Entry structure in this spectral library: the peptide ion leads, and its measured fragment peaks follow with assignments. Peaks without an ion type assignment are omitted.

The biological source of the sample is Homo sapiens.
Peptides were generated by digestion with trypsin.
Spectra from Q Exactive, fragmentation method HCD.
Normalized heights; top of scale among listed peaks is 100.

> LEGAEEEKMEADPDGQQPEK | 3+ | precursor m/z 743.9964
129.066	16 [internal GA]
129.102	61 [y1-H2O]
130.086	12 [y1-NH3]
147.112	22 [y1]
199.107	10 [internal PE-CO]
213.087	13 [internal DP]
215.139	100 [a2]
227.101	13 [internal PE]
243.133	78 [b2]
258.106	11 [internal EGA]
258.143	14 [y2-H2O]
259.091	14 [internal EE]
276.155	9 [y2]
300.155	19 [b3]
371.191	10 [b4]
373.207	60 [y3]
398.166	12 [internal PDGQ]
449.716	67 [y8++]
484.239	12 [y4-NH3]
507.229	10 [y9++]
526.226	13 [internal PDGQQ]
666.782	40 [b12++]
686.347	26 [y6]
737.987	11 [p-H2O+++]
738.326	16 [p-NH3+++]
801.366	22 [y7]
865.877	11 [y15++]
898.424	92 [y8]
930.399	22 [y16++]
994.429	82 [y18++]
1013.447	17 [y9]
1058.955	13 [y19++]
1084.488	11 [y10]
1213.526	9 [y11]
1332.562	19 [b12]
1344.572	11 [y12]
ID confidence: very high, 99%

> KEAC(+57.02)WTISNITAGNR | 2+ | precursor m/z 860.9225
112.087	11 [imm R-NH3]
133.043	24 [imm C(cam)]
158.092	15 [y1-NH3]
159.091	30 [imm W]
175.119	46 [y1]
187.143	11 [internal TI-CO]
202.082	19 [internal SN]
215.139	11 [internal TI]
232.074	27 [internal AC(+57.02)]
240.134	42 [b2-H2O]
258.145	20 [b2]
311.173	14 [b3-H2O]
315.166	11 [internal ISN]
319.122	17 [internal C(+57.02)W-CO]
346.178	15 [y3]
347.117	13 [internal C(+57.02)W]
361.116	14 [internal EAC(+57.02)]
417.218	27 [y4]
518.266	32 [y5]
631.354	13 [y6]
647.293	12 [a5]
675.285	12 [b5]
745.395	23 [y7]
776.333	11 [b6]
832.425	100 [y8]
851.928	12 [p-H2O++]
852.414	27 [p-NH3++]
889.421	12 [b7]
945.509	58 [y9]
1046.554	89 [y10]
1232.636	57 [y11]
1392.667	30 [y12]
1463.704	39 [y13]
1592.749	23 [y14]
ID confidence: very high, 99%

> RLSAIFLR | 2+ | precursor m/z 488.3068
112.087	32 [imm R-NH3]
120.081	97 [imm F]
157.108	16 [y1-H2O]
158.092	25 [y1-NH3]
175.119	100 [y1]
233.165	18 [internal IF-CO]
253.166	8 [b2-NH3]
261.158	10 [internal IF]
271.177	18 [b5++]
272.160	11 [internal LSA]
288.204	8 [y2]
400.268	11 [a4]
411.233	13 [b4-NH3]
418.248	8 [y3-NH3]
428.261	21 [b4]
479.795	50 [p-NH3++]
513.351	24 [a5]
524.319	9 [b5-NH3]
541.349	30 [b5]
660.417	22 [a6]
671.388	9 [b6-NH3]
688.413	28 [b6]
706.423	23 [y6]
773.504	19 [a7]
801.496	14 [b7]
819.509	25 [y7]
ID confidence: very high, 99%